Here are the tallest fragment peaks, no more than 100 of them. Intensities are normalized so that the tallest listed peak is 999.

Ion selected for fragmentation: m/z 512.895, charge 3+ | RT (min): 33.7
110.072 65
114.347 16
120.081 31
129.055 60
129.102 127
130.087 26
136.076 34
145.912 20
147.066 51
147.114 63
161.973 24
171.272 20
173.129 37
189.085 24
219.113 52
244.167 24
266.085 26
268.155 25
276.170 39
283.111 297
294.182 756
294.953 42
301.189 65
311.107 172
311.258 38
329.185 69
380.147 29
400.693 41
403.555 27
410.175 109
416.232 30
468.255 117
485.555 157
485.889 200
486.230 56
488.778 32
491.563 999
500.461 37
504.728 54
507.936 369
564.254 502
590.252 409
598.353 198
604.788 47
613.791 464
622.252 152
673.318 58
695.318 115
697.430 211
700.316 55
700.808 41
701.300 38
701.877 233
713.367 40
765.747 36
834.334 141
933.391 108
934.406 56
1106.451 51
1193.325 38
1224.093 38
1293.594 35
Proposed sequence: M(ox)YVTSEHTYDFK 0.99
Elemental formula: C69H97N15O23S; Matched intensity: 55%; Bond coverage: 6 of 11; Protein match: Ribonucleoside-diphosphate reductase large subunit (RRM1, P23921); Organism: Homo sapiens; Observed mass: 1535.663 Da; Residues whose order the peaks leave open: T4-H7, T8-D10
Fragment ions: [(110.072, "immonium H"), (120.081, "immonium F"), (129.102, "y1-H2O"), (130.087, "y1-NH3"), (136.076, "immonium Y"), (147.114, "y1"), (276.170, "y2-H2O"), (283.111, "a2"), (294.182, "y2"), (311.107, "b2"), (380.147, "int TYD"), (410.175, "b3"), (491.563, "precursor-CH4SO^3"), (504.728, "y8-H2O^2"), (564.254, "y9^2"), (604.788, "y10-H2O^2"), (613.791, "y10^2"), (622.252, "b10^2"), (673.318, "y5"), (695.318, "y11^2")]

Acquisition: Species of origin: Homo sapiens. Precursors were fragmented using HCD.